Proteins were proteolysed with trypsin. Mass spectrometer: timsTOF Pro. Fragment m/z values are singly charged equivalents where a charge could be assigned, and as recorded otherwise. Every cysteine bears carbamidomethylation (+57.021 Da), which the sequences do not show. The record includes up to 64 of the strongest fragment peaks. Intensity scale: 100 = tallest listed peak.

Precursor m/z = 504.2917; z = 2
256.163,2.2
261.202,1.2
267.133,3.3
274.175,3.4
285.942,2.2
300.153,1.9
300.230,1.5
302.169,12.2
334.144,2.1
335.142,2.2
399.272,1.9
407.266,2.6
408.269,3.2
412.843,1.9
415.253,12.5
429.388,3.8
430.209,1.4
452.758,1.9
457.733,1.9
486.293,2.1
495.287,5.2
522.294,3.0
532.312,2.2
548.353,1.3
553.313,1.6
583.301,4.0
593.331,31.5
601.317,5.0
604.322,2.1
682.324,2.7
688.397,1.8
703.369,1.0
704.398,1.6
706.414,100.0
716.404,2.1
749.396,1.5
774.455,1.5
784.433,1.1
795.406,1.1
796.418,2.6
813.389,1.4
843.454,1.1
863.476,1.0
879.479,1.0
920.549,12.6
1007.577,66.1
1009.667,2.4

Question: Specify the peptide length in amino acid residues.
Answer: Number of residues: 8.

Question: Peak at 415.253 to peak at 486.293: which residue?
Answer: The observed gap, 71.040, agrees with the residue mass of alanine (A), 71.037.

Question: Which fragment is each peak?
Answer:
- y4, 522.294
- y5, 593.331
- y6, 706.414
- y7, 920.549
- b2, 302.169
- b3, 415.253
- b4, 486.293
- y6-H2O, 688.397
- a2, 274.175
- precursor-H2O^2, 495.287
- precursor, 1007.577

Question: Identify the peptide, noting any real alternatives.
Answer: {"SK(hib)IAVFEK": "fairly confident, 90%"}

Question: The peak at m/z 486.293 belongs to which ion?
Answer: Ion b4 is the peak at m/z 486.293: the first 4 residues (SKIA), charge 1+.

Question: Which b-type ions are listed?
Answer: b2, b3 and b4.